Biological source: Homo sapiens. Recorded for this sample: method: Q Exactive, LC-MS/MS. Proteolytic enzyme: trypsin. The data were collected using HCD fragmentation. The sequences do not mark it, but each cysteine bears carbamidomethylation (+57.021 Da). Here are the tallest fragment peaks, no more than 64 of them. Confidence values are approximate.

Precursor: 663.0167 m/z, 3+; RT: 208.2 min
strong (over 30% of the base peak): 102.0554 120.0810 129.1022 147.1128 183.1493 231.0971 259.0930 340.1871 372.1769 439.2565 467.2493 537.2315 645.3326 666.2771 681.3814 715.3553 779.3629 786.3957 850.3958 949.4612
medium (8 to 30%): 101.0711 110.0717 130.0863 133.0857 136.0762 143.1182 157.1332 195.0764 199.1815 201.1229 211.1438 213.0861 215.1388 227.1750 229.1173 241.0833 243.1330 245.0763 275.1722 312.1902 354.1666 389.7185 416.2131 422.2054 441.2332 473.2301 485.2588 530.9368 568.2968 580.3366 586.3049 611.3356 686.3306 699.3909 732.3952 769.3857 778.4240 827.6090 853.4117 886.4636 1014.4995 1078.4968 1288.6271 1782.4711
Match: EEIILTPIEVAIEDM[+15.9949]QK (prob. 0.99)
Modifications: oxidation on M15
Formula: C87H147N19O31S
Calculated monoisotopic mass: 1986.0231 Da
Cleavages seen: 13 of 16
Protein match: Dedicator of cytokinesis protein 7 (DOCK7, Q96N67)
Observed mass: 1986.028 Da
Order not shown by the fragments: L5-T6, P7-I8
Peak labels:
y1: 147.1128
y2: 275.1722
y3: 422.2054
y4: 537.2315
y5: 666.2771
y6: 779.3629
y7: 850.3958
y8: 949.4612
y9: 1078.4968
y11: 1288.6271
b2: 259.0930
b3: 372.1769
b4: 485.2588
b6: 699.3909
y1-H2O: 129.1022
y1-NH3: 130.0863
y7-CH4SO: 786.3957
b2-H2O: 241.0833
b3-H2O: 354.1666
b4-H2O: 467.2493
b5-H2O: 580.3366
b6-H2O: 681.3814
b7-H2O: 778.4240
a1: 102.0554
a2: 231.0971
int PI-CO: 183.1493
int II-CO: 199.1815
int EV-CO: 201.1229
int PI: 211.1438
int LT: 215.1388
int II: 227.1750
int EV: 229.1173
int EI: 243.1330
int ED: 245.0763
int LTP: 312.1902
int PIE: 340.1871
int PIEV: 439.2565
int TPIE: 441.2332
Q immonium: 101.0711